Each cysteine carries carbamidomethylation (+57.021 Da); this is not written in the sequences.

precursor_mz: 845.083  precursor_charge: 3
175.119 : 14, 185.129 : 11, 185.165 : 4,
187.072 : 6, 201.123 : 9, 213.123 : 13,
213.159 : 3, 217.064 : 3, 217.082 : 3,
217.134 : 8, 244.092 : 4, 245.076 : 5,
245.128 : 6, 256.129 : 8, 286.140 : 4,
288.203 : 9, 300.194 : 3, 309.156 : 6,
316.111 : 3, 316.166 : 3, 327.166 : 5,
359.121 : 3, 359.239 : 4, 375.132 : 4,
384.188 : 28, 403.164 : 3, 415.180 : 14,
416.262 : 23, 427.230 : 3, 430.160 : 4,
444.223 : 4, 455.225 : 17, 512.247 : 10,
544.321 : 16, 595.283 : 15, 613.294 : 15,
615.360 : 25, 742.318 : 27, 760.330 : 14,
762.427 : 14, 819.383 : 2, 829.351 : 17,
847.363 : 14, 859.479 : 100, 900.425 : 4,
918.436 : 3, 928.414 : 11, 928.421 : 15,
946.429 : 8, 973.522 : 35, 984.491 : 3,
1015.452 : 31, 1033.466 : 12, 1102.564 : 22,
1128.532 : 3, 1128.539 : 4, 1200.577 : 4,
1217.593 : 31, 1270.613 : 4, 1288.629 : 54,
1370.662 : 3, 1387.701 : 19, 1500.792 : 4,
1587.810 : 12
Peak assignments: 175.12 = y1, 288.20 = y2, 359.24 = y3, 416.26 = y4, 544.32 = y5, 615.36 = y6, 762.43 = y7, 859.48 = y8, 973.52 = y9, 1102.56 = y10, 1217.59 = y11, 1288.63 = y12, 1387.70 = y13, 1500.79 = y14, 1587.81 = y15, 213.12 = b2, 327.17 = b3, 384.19 = b4, 455.23 = b5, 512.25 = b6, 613.29 = b7, 760.33 = b8, 847.36 = b9, 946.43 = b10, 1033.47 = b11, 1270.61 = y12-H2O, 1370.66 = y13-NH3, 309.16 = b3-H2O, 595.28 = b7-H2O, 742.32 = b8-H2O, 829.35 = b9-H2O, 928.42 = b10-H2O, 1015.45 = b11-H2O, 1128.53 = b12-H2O, 185.13 = a2, 427.23 = a5, 918.44 = a10, 185.17 = internal-LV-CO, 187.07 = internal-AD, 201.12 = internal-SL, 213.16 = internal-LV, 217.08 = internal-DE-CO, 217.13 = internal-PF-CO, 244.09 = internal-EN, 245.08 = internal-DE, 245.13 = internal-PF, 286.14 = internal-VAD, 300.19 = internal-VSL, 316.17 = internal-PFA, 359.12 = internal-DEN, 415.18 = internal-VADE, 430.16 = internal-ADEN, 444.22 = internal-PFAQ
Best match: [Delta:H(2)C(2)]-VSNGAGTM[Oxidation]SVSLVADENPFAQGALR
Estimated confidence: 90%
Modified residues: an acetaldehyde adduct on the N-terminus and oxidation on M8 | Monoisotopic mass: 2532.2279 Da | Intensity explained: 94% | Backbone bonds with an ion: 23 of 24 | Order taken from the database: V1-S2

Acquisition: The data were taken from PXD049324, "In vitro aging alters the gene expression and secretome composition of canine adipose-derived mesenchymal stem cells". Origin (species): Canis lupus familiaris. Experimental condition: strain: adipose-derived mesenchymal stem cells; material: secretome (conditioned culture medium); health: healthy donor; medium: serum-free DMEM low glucose, 48 h; extract: TCA/deoxycholate protein precipitation, trypsin digest. Enzyme used for proteolysis: trypsin. The data come from Q Exactive Plus.